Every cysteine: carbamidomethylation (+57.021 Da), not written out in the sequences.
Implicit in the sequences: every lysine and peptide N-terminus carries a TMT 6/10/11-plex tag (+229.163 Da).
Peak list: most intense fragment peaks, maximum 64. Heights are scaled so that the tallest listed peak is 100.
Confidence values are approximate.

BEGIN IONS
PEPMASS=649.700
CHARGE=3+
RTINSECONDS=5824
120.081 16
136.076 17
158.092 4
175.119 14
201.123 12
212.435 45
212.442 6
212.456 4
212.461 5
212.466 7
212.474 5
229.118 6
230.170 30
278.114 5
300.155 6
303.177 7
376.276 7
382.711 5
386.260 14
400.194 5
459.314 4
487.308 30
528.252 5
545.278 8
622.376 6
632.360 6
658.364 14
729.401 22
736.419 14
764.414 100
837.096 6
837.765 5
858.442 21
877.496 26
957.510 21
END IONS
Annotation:
y1 +R: 175.119
y2 +Q: 303.177
y4 +QN: 545.278
y5 +L: 658.364
y6 +A: 729.401
y7 +E: 858.442
y8 +V: 957.510
b2 +GV: 386.260
b3 +T: 487.308
b5 +YN: 764.414
b6 +I: 877.496
y1-NH3: 158.092
y3-NH3: 400.194
y4-NH3: 528.252
b4-H2O: 632.360
a3: 459.314
a5: 736.419
int. VT: 201.123
int. VE: 229.118
int. YN: 278.114
int. VEA: 300.155
immonium Y: 136.076
cleaved tag: 230.170
Top candidate: GVTYNIIVEALQNQR
Confidence: 0.99
PTMs: only the fixed ones
Calculated mass: 1946.0788 Da
Intensity explained: 77%
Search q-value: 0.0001
Protein: Fibronectin (Fn1, P11276)
Location: 2255-2269
Protein's organism: Mus musculus
Neutral mass: 1946.078 Da
Order not shown by the fragments: G1-V2, Y4-N5, Q12-N13

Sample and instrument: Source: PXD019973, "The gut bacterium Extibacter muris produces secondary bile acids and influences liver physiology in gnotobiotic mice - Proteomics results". This sample is of Mus musculus origin. Liver lysed in urea/CHAPS buffer, desalted, TMT-10-plex labelled; nano-UPLC (C18, 150 min gradient) on Q Exactive HF; search against mouse UniProt in ProteomeDiscoverer 2.2. The enzyme used for digestion was trypsin. MS/MS acquired on Q Exactive HF.